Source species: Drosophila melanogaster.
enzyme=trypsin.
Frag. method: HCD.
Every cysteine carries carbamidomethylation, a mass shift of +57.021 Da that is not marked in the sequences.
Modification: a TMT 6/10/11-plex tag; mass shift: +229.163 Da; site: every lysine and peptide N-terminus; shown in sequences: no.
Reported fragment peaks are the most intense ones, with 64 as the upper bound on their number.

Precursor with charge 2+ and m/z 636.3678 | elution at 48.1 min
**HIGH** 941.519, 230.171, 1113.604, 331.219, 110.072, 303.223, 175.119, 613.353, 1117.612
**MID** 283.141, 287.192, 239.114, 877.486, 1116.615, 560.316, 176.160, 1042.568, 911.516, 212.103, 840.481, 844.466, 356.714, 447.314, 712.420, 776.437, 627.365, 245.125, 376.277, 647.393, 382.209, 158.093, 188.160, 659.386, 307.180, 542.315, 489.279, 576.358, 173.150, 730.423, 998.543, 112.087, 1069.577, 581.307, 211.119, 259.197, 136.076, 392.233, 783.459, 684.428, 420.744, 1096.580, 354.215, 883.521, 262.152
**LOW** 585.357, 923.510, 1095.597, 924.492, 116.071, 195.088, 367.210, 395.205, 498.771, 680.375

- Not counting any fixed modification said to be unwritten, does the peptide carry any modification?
  No, none.

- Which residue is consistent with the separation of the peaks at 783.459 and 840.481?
  The spacing of 57.022 matches glycine (G), whose residue mass is 57.021.

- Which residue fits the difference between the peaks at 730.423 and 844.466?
  The distance between the peaks is 114.043, which fits the residue mass of asparagine (N), 114.043.

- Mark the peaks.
  y1 +R 175.119; y2 +S 262.152; y5 +GAV 489.279; y6 +A 560.316; y7 +V 659.386; y8 +A 730.423; y9 +N 844.466; y10 +P 941.519; b1 +T 331.219; b3 +PN 542.315; b4 +A 613.353; b5 +V 712.420; b6 +A 783.459; b7 +G 840.481; b8 +A 911.516; y1-NH3 158.093; y2-NH3 245.125; y10-H2O 923.510; y10-NH3 924.492; a1 303.223; a4 585.357; a5 684.428; a8 883.521; parent-H2O 2+ 627.365; int PN 212.103; int PNA 283.141; int PNAV 382.209; immonium R-NH3 112.087; whole tag 230.171

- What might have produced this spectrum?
  1. TPNAVAGAVSR	0.99

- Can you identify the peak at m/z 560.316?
  That's y6 at m/z 560.316, in other words the last 6 residues (AGAVSR), charge 1+.

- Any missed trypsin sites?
  No site was missed.